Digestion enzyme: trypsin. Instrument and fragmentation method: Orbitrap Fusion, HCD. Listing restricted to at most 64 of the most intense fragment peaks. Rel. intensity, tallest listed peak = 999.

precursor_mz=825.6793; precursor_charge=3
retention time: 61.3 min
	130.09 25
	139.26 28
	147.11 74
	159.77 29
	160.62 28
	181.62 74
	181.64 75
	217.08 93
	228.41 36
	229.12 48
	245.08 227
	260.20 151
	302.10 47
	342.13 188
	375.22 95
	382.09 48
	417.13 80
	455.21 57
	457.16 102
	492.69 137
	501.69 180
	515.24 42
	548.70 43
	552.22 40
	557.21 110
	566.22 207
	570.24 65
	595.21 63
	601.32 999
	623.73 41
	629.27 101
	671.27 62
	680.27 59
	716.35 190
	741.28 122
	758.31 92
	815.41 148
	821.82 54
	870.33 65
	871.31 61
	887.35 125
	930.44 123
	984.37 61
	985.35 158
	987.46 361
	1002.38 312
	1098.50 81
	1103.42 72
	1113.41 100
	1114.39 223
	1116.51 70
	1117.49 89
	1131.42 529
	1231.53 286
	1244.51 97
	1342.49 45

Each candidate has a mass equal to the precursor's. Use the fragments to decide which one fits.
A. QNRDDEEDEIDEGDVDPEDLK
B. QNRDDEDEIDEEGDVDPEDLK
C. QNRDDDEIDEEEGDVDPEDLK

Candidate A, QNRDDEEDEIDEGDVDPEDLK.

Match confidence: 99%
Interpreted peaks: 601.32 y5, 1131.42 b9, 987.46 y9, 1002.38 b8, 1231.53 y11, 245.08 DE internal, 1114.39 b9-17, 566.22 b9^2, 716.35 y6, 342.13 DPE internal, 501.69 b8^2, 985.35 b8-17, 260.20 y2, 815.41 y7, 492.69 b8-18^2, 887.35 b7, 930.44 y8, 741.28 b6-17, 557.21 b9-18^2, 457.16 DPED internal, 629.27 b5, 1113.41 b9-18, 1244.51 b10, 375.22 y3, 217.08 DE-28 internal, 758.31 b6, 1098.50 y10-18, 417.13 DEGD internal, 147.11 y1, 1103.42 a9, 1116.51 y10, 870.33 b7-17, 671.27 b11-18^2, 984.37 b8-18, 680.27 b11^2, 455.21 PEDL internal, 821.82 b14-18^2, 229.12 ID internal, 302.10 DEG internal, 1342.49 b11-17, 130.09 y1-17